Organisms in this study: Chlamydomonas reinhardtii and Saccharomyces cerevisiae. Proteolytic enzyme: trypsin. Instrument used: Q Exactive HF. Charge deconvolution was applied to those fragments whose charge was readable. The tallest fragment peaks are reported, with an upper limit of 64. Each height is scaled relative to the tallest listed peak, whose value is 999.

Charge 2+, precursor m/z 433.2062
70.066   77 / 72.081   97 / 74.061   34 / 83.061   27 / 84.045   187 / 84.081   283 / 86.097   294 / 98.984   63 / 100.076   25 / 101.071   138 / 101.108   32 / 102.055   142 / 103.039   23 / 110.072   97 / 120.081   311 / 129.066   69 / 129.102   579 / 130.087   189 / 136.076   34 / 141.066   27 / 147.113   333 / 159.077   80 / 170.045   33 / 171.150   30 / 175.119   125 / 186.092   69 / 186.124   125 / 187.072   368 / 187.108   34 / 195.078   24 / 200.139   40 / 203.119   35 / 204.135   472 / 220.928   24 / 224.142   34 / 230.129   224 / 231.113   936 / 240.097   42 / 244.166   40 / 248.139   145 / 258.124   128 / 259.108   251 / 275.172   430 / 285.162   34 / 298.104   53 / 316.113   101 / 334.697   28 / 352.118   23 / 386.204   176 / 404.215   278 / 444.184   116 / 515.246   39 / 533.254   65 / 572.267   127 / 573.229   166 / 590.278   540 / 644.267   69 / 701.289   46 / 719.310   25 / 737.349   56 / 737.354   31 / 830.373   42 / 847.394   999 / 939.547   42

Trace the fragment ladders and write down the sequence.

The precursor ion at m/z 433.2062 carries charge 2+, so its neutral mass is 864.398 Da.

y ions read from the C-terminal end; the starting point is water plus a proton (19.018):
y1 147.113: +128.095 = K
y2 204.135: +57.022 = G
y3 275.172: +71.037 = A
y4 404.215: +129.043 = E
y5 533.254: +129.039 = E
y6 590.278: +57.024 = G
y7 737.349: +147.071 = F
End of the y ladder to MH+: 128.06 = Q

matched_peptide = QFGEEAGK; calculated_mass = 864.398 Da.

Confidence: 0.99
Fragment ions: {"immonium E-H2O": 84.05, "immonium K-NH3": 84.08, "a1+": 101.07, "immonium K": 101.11, "immonium E": 102.06, "immonium F": 120.08, "internal AG": 129.07, "y1-H2O+": 129.10, "y1-NH3+": 130.09, "y1+": 147.11, "internal GE-CO": 159.08, "y2-H2O+": 186.12, "internal GE": 187.07, "y2-NH3+": 187.11, "y2+": 204.14, "a2+": 248.14, "b2-H2O+": 258.12, "b2-NH3+": 259.11, "y3+": 275.17, "internal GEE-H2O": 298.10, "internal GEE": 316.11, "y4-H2O+": 386.20, "y4+": 404.22, "b4-H2O+": 444.18, "y5-H2O+": 515.25, "y5+": 533.25, "y6-H2O+": 572.27, "b5-H2O+": 573.23, "y6+": 590.28, "b6-H2O+": 644.27, "b7-H2O+": 701.29, "y7+": 737.35}